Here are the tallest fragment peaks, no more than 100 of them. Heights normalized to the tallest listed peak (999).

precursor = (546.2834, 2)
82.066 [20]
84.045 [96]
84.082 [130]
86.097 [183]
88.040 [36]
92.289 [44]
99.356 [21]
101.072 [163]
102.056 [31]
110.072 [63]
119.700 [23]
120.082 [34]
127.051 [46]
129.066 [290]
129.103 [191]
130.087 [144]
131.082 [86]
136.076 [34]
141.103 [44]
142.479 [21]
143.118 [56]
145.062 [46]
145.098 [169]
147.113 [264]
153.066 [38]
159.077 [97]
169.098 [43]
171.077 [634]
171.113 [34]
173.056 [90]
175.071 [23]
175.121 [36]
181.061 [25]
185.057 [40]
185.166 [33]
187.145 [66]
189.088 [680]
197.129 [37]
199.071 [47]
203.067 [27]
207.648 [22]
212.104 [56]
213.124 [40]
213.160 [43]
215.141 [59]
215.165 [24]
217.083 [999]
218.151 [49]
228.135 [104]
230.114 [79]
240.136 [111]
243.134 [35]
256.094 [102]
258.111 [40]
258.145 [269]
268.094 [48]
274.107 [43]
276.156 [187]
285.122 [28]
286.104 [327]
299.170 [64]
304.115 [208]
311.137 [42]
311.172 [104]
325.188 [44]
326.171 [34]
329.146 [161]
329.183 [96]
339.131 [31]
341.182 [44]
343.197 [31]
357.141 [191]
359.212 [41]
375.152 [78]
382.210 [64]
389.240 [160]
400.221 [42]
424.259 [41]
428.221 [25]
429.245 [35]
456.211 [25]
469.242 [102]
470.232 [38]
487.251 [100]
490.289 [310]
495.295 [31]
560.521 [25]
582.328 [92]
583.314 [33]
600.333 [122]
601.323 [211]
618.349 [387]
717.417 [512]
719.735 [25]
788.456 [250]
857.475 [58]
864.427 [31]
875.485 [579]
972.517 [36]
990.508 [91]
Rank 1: TDSAVQTIEK
Confidence: 0.99
Could also be: -
Mods: none; Formula: C45H78N12O19; Monoisotopic mass: 1090.5506 Da; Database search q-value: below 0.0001; Protein: Coatomer subunit epsilon (FUG_LOCUS35120, A0A2H3FFK5); Residues: 84-93; Organism: Gibberella zeae; Neutral mass: 1090.552 Da; Residues whose order the peaks leave open: none
Fragment ions:
- 84.045: immonium E-H2O
- 84.082: immonium K-NH3
- 86.097: immonium L/I
- 88.040: immonium D
- 101.072: immonium Q
- 102.056: immonium E
- 129.103: y1-H2O
- 130.087: y1-NH3
- 131.082: internal SA-CO
- 143.118: internal AV-CO
- 147.113: y1
- 159.077: internal SA
- 171.113: internal AV
- 175.071: internal DS-CO
- 185.057: internal DS-H2O
- 187.145: internal TI-CO
- 189.088: a2
- 197.129: internal TI-H2O
- 199.071: b2-H2O
- 203.067: internal DS
- 212.104: internal QT-H2O
- 215.141: internal TI
- 217.083: b2
- 228.135: internal VQ
- 230.114: internal QT
- 243.134: internal IE
- 258.145: y2-H2O
- 276.156: y2
- 286.104: b3-H2O
- 299.170: internal AVQ
- 304.115: b3
- 311.172: internal VQT-H2O
- 325.188: internal QTI-H2O
- 329.183: internal VQT
- 343.197: internal QTI
- 357.141: b4-H2O
- 359.212: y6++
- 375.152: b4
- 389.240: y3
- 400.221: internal AVQT
- 429.245: y8-H2O++
- 456.211: b5-H2O
- 487.251: y9-NH3++
- 490.289: y4
- 600.333: y5-H2O
- 601.323: y5-NH3
- 618.349: y5
- 717.417: y6
- 788.456: y7
- 857.475: y8-H2O
- 875.485: y8
- 990.508: y9

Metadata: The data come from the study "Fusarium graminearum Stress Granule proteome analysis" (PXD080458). Taxon: Fusarium graminearum. Sample details: extract: stress granule-enriched fraction. The protein sample was treated with trypsin for digestion. The peptides were measured on Q Exactive.